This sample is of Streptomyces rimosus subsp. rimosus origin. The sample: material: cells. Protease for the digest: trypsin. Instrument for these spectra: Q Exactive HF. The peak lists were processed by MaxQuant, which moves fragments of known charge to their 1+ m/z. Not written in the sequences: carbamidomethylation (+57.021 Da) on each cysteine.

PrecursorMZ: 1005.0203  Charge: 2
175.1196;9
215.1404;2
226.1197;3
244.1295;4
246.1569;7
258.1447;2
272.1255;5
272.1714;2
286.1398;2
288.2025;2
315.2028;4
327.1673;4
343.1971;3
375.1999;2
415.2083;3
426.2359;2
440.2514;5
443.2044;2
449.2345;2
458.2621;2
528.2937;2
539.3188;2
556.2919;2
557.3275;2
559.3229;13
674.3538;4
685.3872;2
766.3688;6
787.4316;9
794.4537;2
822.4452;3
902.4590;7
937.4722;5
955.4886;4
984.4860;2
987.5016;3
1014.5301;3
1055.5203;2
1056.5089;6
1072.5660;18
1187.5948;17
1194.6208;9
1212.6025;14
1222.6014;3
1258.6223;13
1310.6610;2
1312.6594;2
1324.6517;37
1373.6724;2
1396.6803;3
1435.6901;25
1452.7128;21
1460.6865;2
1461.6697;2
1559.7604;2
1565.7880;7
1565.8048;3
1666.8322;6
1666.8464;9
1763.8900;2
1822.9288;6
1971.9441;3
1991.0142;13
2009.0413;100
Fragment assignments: 175.1196 y1, 215.1404 internal TL, 226.1197 b3-H2O, 244.1295 b3, 246.1569 y2, 258.1447 internal GVT, 286.1398 internal DGL, 315.2028 a4, 343.1971 b4, 375.1999 y3, 426.2359 b5-H2O, 539.3188 b6-H2O, 557.3275 b6, 559.3229 y5, 674.3538 y6, 685.3872 b7, 787.4316 y7, 794.4537 a8, 822.4452 b8, 902.4590 y8, 937.4722 b9, 955.4886 y18(2+), 1072.5660 y10, 1187.5948 y11, 1194.6208 a12, 1222.6014 b12, 1324.6517 y12, 1435.6901 y13-NH3, 1452.7128 y13, 1565.7880 y14, 1666.8464 y15, 1763.8900 b17, 1822.9288 y17, 2009.0413 prec
ID: VSGVTLQHDGLDLDALEAR - confident, 99%
Mods: none; Chemical formula: C85H141N25O31; Monoisotopic mass: 2008.0225 Da; Precursor mass error: +1.7 ppm; Bond coverage: 16 of 18; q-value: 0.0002; Organism: Streptomyces rimosus; Neutral mass: 2008.026 Da